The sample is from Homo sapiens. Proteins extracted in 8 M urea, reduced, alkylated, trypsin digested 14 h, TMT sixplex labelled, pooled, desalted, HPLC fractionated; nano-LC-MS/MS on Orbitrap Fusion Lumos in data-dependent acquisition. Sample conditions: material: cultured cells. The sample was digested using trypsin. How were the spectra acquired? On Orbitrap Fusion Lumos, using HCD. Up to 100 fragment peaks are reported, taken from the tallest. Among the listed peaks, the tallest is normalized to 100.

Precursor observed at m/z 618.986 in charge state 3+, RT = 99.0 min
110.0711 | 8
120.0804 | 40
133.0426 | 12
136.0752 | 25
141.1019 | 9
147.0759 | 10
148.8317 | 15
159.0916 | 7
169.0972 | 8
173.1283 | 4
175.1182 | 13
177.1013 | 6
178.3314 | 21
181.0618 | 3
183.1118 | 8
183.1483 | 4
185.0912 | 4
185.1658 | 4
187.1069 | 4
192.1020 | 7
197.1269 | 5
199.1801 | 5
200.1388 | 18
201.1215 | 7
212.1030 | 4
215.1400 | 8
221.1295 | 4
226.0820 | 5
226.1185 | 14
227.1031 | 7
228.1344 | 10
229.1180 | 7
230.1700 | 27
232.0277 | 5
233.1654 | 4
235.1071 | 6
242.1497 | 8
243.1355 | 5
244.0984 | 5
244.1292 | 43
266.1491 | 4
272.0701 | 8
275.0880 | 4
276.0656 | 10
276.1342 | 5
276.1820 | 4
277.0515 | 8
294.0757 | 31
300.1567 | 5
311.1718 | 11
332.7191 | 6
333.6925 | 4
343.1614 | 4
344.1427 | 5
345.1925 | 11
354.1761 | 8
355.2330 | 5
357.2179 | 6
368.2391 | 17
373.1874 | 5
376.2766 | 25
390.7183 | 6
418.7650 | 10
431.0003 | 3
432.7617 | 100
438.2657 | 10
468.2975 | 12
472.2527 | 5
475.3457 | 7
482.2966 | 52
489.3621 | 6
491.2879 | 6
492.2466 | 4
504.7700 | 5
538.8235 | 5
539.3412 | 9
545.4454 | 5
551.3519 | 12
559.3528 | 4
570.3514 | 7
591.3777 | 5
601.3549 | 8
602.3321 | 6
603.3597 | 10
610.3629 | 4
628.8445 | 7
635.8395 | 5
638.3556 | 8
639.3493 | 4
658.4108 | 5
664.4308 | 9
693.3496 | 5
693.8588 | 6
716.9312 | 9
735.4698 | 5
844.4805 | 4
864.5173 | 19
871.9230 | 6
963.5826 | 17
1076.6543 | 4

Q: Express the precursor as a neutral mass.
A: The m/z less the proton mass (1.00728), all multiplied by 3, is 1853.936 Da.

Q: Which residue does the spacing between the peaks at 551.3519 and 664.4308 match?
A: The step is 113.0789; leucine or isoleucine (L/I) has residue mass 113.0841 and matches it.

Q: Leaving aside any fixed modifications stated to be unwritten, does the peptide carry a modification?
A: Yes, a TMT 6/10/11-plex tag on the N-terminus and carbamidomethylation on C13.

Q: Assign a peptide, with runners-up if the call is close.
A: (tmt)-AHLLAEVIENLEC(cam)D
Confidence: near certain, 99%

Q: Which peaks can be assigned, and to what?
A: b6++ (432.7617), b7++ (482.2966), y2 (294.0757), tag ion (230.1700), b6 (864.5173), b5++ (368.2391), b7 (963.5826), imm. C(cam) (133.0426), b3 (551.3519), y2-H2O (276.0656), b9++ (603.3597), b2 (438.2657), b11++ (716.9312), b4 (664.4308), imm. H (110.0711), b4++ (332.7191), b5 (735.4698), int AEV (300.1567), b8 (1076.6543), b3++ (276.1820)

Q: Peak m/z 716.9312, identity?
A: The annotation at m/z 716.9312 is b11++, which stands for the first 11 residues (AHLLAEVIENL), charge 2+.

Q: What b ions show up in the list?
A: b2, b3, b4, b5, b6, b7, b8, b9 and b11.

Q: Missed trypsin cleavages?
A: Count: 0.